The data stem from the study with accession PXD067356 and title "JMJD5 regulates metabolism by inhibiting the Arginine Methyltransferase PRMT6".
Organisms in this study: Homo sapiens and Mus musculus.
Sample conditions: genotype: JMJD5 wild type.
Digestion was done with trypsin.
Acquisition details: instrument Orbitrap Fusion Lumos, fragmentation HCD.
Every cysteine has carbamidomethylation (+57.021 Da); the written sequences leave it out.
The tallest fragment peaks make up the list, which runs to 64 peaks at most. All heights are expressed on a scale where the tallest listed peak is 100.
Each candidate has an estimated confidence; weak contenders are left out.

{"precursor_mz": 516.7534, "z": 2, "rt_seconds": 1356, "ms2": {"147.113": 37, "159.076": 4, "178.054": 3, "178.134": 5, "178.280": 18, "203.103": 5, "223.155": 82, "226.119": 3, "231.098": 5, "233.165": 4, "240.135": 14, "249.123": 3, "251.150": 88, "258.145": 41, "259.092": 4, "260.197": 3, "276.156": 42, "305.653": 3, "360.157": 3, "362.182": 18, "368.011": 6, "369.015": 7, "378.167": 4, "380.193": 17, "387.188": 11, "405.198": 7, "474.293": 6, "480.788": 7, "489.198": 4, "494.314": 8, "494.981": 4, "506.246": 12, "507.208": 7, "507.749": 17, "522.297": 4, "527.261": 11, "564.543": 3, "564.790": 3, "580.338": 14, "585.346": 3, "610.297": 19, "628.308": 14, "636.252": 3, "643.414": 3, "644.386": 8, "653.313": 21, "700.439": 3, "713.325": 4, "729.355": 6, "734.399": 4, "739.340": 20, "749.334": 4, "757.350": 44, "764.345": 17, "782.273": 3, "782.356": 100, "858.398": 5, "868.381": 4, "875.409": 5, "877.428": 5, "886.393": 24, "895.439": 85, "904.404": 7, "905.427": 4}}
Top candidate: HLEFTEEK, 0.99
Formula: C46H69N11O16
Monoisotopic mass: 1031.4924 Da
Share of listed intensity explained: 82%
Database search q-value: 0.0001
Protein: NEDD4-binding protein 2 (N4BP2, Q86UW6)
Location: 629-636
Precursor neutral mass: 1031.492 Da
Assignments:
782.356  y6
251.150  b2
895.439  y7
223.155  a2
757.350  b6
276.156  y2
258.145  y2-H2O
147.113  y1
886.393  b7
653.313  y5
739.340  b6-H2O
610.297  b5-H2O
362.182  b3-H2O
764.345  y6-H2O
507.749  precursor-H2O++
380.193  b3
628.308  b5
506.246  y4
527.261  b4
387.188  y3-H2O
405.198  y3
507.208  int EFTE
729.355  a6
203.103  int TE-CO
231.098  int TE
858.398  a7
877.428  y7-H2O
868.381  b7-H2O
378.167  int EFT
259.092  int EE
360.157  int EFT-H2O
305.653  b5-H2O++
249.123  int FT